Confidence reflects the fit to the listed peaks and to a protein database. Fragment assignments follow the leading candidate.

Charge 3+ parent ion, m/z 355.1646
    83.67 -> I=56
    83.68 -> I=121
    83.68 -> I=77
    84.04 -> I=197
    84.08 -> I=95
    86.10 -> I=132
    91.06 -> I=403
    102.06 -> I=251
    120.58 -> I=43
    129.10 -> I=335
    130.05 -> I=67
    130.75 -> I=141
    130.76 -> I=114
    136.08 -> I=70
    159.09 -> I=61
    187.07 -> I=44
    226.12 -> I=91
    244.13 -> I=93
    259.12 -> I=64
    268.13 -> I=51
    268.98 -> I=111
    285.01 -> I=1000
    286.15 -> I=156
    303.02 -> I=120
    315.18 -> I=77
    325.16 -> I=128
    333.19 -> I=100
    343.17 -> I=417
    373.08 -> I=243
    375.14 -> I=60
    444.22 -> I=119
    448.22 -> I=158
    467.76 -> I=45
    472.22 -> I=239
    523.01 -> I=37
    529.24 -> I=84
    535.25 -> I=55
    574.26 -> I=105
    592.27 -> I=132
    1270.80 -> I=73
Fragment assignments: 333.19 [y2] | 448.22 [y3] | 535.25 [y4] | 268.13 [y4(2+)] | 592.27 [y5] | 286.15 [b2] | 343.17 [b3] | 472.22 [b4] | 529.24 [b5] | 259.12 [y4-18(2+)] | 574.26 [y5-18] | 325.16 [b3-18] | 315.18 [a3] | 444.22 [a4] | 84.04 [immonium E-18] | 84.08 [immonium K-17] | 102.06 [immonium E] | 159.09 [immonium W]
Suggested sequence: REGEGSDKW [confident]
Modifications: none; Elemental formula: C44H66N14O17; Calculated monoisotopic mass: 1062.4730 Da; Error: -1.0 ppm; Cleavages seen: 6 of 8; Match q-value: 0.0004

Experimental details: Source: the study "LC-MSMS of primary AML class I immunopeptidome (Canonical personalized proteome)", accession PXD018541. Derived from Homo sapiens. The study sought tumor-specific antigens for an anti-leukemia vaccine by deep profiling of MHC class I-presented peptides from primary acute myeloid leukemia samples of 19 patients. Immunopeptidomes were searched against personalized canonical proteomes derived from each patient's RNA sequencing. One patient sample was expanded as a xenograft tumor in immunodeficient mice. The sample: material: xenograft tumor from NSG mouse; clinical group: acute myeloid leukemia; extract: MHC class I peptides. The spectra come from peptides that were not subjected to protease digestion. Spectra from Q Exactive HF.